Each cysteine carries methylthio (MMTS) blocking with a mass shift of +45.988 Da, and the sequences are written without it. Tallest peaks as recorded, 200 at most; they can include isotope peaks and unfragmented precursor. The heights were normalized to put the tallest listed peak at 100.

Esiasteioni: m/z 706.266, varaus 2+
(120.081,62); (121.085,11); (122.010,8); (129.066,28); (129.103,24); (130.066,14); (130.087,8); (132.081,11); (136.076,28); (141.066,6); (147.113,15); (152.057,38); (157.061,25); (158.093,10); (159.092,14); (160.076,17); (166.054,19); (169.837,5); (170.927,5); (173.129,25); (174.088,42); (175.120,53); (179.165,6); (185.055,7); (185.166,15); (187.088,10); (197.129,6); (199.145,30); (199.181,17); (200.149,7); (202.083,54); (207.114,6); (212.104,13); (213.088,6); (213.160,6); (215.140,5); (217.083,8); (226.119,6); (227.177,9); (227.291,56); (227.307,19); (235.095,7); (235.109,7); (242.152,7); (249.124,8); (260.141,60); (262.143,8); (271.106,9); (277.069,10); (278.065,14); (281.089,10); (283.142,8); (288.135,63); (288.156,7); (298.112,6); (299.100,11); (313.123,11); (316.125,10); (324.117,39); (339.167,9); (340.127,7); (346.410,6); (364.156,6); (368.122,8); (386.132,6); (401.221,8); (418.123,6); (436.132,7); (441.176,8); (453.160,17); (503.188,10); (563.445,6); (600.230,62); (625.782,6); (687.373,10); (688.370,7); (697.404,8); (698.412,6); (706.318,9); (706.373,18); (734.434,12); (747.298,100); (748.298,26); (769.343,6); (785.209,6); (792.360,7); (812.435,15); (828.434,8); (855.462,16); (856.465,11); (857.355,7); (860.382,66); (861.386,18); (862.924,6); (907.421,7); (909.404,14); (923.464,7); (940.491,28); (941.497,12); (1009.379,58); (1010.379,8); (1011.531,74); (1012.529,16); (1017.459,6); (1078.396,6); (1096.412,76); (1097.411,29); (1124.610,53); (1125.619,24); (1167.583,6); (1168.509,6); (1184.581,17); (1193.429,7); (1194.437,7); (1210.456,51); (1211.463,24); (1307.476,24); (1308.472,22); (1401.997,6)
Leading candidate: NSNSCLFFECR
Certainty: 0.99
Modifications: only the fixed ones | Elemental formula: C57H86N16O18S4 | Monoisotopic mass: 1410.5189 Da | Intensity explained: 40% | Bonds covered: 9 of 10 | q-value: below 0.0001 | Observed mass: 1410.517 Da | Residues whose order the peaks leave open: N1-S2
Identified fragments:
175.120	y1 +R
324.117	y2 +C
453.160	y3 +E
600.230	y4 +F
747.298	y5 +F
860.382	y6 +L
1009.379	y7 +C
1096.412	y8 +S
1210.456	y9 +N
202.083	b2 +NS
316.125	b3 +N
158.093	y1-NH3
436.132	y3-NH3
1078.396	y8-H2O
1193.429	y9-NH3
185.055	b2-NH3
298.112	b3-H2O
299.100	b3-NH3
386.132	b4-NH3
174.088	a2
120.081	Imm-F
121.085	Imm-F isotope
748.298	y5 isotope
861.386	y6 isotope
1010.379	y7 isotope
1097.411	y8 isotope
1194.437	y9-NH3 isotope
1211.463	y9 isotope

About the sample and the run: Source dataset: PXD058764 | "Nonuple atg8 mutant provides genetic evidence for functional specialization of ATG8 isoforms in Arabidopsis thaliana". The sample material stems from Arabidopsis thaliana. Recorded for this sample: strain: Col-0; material: seedlings, 7-day-old; extract: streptavidin pull-down of biotinylated proteins, on-bead trypsin digest. Protein cleavage by trypsin. Mass spectrometer Orbitrap Exploris 480, fragmentation HCD.